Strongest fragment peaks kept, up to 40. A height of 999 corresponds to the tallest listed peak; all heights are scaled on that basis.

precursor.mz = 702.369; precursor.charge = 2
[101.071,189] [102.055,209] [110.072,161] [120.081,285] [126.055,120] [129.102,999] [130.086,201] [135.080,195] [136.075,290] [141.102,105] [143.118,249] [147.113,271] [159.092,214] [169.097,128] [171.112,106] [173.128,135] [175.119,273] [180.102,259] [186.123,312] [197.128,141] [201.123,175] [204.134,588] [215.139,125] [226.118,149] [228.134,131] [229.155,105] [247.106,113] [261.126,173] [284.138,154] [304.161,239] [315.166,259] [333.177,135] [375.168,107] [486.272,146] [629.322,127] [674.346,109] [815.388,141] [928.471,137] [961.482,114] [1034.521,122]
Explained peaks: 129.102 -> y1-H2O | 204.134 -> y2 | 186.123 -> b2 | 147.113 -> y1 | 315.166 -> y3-H2O | 159.092 -> imm W | 102.055 -> imm E | 130.086 -> y1-NH3 | 333.177 -> y3 | 169.097 -> b2-NH3 | 961.482 -> y8 | 674.346 -> y6
Candidate: KGSGLTWNNLEGK - confident, 99%
Elemental formula: C61H98N18O20 | Calculated mass: 1402.7205 Da | Matched intensity: 43% | Bonds covered: 6 of 12 | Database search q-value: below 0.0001 | Protein: Serotransferrin (tfa, B8JL43) | Protein positions: 428-440 | Taxon: Danio rerio | Observed mass: 1402.723 Da | Residues whose order the peaks leave open: K1-G2, S3-L5, T6-W7, N8-L10

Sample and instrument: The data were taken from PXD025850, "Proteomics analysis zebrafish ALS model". The analysed material came from Danio rerio. The sample: material: whole larvae; time: 6 days post fertilization. Proteolysis was carried out with trypsin. What were the spectra measured on? Q Exactive.